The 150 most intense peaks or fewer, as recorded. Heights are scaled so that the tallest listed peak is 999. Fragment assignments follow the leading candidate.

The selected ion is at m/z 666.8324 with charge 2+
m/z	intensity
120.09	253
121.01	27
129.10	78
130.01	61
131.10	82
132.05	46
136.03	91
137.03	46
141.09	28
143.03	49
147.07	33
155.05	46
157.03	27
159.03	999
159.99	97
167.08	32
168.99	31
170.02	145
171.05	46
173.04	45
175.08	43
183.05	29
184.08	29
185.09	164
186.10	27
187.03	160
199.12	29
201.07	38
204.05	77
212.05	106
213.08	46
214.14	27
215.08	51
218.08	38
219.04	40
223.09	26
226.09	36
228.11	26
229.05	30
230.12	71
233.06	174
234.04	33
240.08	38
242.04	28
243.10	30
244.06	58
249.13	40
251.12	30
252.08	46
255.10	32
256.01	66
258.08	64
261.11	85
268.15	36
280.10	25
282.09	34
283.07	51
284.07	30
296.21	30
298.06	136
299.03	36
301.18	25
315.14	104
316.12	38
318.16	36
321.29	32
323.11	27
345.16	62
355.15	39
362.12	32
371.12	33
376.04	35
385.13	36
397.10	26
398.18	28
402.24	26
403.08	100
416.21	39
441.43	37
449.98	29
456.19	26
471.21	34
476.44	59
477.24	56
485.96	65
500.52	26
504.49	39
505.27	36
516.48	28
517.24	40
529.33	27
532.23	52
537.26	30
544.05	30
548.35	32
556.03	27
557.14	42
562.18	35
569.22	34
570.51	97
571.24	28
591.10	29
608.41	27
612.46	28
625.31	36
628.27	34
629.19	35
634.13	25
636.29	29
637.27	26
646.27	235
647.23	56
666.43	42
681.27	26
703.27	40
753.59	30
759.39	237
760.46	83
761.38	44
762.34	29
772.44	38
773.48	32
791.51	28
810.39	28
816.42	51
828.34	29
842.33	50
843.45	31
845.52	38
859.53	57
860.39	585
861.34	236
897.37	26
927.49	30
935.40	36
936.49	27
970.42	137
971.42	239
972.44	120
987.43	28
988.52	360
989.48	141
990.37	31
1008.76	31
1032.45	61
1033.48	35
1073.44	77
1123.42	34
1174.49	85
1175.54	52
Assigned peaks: 185.09: y1, 403.08: y3, 532.23: y4, 646.27: y5, 759.39: y6, 860.39: y7, 988.52: y8, 1174.49: y9, 345.16: b3, 167.08: y1-18, 385.13: y3-18, 628.27: y5-18, 970.42: y8-18, 971.42: y8-17, 141.09: b2-18, 456.19: b4-17, 131.10: a2, 120.09: immonium F, 647.23: y5 M+1, 760.46: y6 M+1, 861.34: y7 M+1, 972.44: y8-17 M+1, 989.48: y8 M+1, 1175.54: y9 M+1
Best candidate: SAWQTLNEFAR(+10)
Estimated confidence: almost certain
PTMs: a heavy SILAC label on R11; Elemental formula: C53[13C]6H87N13[15N]4O18; Calculated mass: 1331.6498 Da; Mass error: +0.4 ppm; Backbone bonds with an ion: 8 of 10

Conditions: The analysed material came from Homo sapiens. What were the spectra measured on? Orbitrap Fusion. Low-resolution MS/MS; allow 0.5 m/z on fragment masses.